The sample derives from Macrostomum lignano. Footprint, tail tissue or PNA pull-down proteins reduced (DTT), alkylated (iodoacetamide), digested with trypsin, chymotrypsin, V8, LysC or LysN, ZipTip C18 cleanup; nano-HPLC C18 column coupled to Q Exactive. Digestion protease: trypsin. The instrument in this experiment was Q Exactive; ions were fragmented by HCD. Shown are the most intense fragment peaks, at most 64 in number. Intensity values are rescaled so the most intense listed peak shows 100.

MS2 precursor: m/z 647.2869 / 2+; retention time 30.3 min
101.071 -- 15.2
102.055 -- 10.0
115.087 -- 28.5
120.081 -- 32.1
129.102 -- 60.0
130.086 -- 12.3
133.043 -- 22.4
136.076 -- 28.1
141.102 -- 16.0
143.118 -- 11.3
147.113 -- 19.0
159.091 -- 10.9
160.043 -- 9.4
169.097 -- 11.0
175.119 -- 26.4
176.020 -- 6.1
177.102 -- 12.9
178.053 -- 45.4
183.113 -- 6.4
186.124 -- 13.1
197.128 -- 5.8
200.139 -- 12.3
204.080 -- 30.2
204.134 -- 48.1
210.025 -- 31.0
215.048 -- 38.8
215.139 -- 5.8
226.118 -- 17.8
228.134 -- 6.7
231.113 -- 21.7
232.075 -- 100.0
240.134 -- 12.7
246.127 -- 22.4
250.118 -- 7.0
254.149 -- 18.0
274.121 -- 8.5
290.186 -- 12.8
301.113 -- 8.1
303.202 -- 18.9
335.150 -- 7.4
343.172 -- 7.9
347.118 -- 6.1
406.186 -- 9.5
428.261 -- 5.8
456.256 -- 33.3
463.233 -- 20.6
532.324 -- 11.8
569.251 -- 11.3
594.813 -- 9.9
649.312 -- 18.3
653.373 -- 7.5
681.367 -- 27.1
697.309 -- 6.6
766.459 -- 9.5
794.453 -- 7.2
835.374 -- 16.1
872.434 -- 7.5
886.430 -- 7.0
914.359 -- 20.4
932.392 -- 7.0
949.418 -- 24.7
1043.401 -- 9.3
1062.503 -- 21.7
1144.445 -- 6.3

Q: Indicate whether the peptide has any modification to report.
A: Yes. On the peptide: carbamidomethylation on C2 and carbamidomethylation on C8.

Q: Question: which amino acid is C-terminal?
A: K = lysine.

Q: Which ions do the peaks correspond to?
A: 147.11 [y1], 204.13 [y2], 303.20 [y3], 463.23 [y4], 649.31 [y5], 835.37 [y7], 949.42 [y8], 1062.50 [y9], 232.08 [b2], 129.10 [y1-H2O], 130.09 [y1-NH3], 186.12 [y2-H2O], 932.39 [y8-NH3], 204.08 [a2], 301.11 [internal NGE], 102.06 [immonium E], 133.04 [immonium C(cam)], 159.09 [immonium W]

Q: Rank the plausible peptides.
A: AC[Carbamidomethyl]INGEWC[Carbamidomethyl]VGK (confidence 0.99)

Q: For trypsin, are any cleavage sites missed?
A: Missed cleavages: none.

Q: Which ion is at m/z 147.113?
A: The peak at m/z 147.113 comes from y1, that is, the last residue (K), charge 1+.

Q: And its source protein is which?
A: PLAT domain-containing protein (A0A1I8HLB4), residues 1933 to 1943 (not unique: other genes encoding it, 1).

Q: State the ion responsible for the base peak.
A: The ion at m/z 232.075 is b2, corresponding to the first 2 residues (AC), charge 1+.